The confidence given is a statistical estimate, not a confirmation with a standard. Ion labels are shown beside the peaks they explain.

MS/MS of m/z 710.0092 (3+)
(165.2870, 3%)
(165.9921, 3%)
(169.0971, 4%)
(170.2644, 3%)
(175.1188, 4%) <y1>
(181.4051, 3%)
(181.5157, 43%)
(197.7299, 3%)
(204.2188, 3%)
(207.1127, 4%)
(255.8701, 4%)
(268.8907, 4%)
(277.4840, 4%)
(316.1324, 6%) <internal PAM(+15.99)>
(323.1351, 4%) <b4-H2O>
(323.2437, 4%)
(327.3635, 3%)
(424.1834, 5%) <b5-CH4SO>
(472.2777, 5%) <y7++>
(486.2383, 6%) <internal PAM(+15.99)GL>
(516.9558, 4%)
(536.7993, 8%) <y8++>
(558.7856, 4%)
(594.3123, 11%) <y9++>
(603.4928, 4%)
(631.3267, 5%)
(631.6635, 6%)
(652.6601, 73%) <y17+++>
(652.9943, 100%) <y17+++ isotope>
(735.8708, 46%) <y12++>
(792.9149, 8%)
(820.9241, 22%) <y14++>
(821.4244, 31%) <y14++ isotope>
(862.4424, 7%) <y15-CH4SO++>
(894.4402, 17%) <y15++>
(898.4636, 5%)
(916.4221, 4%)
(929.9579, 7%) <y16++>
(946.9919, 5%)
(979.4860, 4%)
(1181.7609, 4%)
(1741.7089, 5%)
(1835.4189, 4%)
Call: GDPAM(+15.99)GLPADDEAREIWLR
Estimated confidence: 90%
Modified residues: oxidation on M5; Calculated monoisotopic mass: 2127.0055 Da; Mass error: +0.1 ppm; Intensity explained: 70%; Cleavages seen: 9 of 18; Residues the ladder does not order: G1-D2, G6-L7, P8-D10, A13-L18

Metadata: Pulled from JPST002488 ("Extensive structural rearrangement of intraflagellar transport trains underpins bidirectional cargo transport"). Sample origin: Chlamydomonas reinhardtii. Recorded for this sample: strain: CC-4422 (dhc1b-3, mt+); genotype: dhc1b-3 temperature-sensitive dynein-2 heavy chain mutant; material: cilia; treatment: 34 °C for 10 hours, in situ DSSO cross-linking; medium: Tris-acetate-phosphate (TAP); extract: DSSO cross-linked peptides, size exclusion chromatography fraction; fraction: SEC C4. Protease used: trypsin. Source instrument: Orbitrap Eclipse.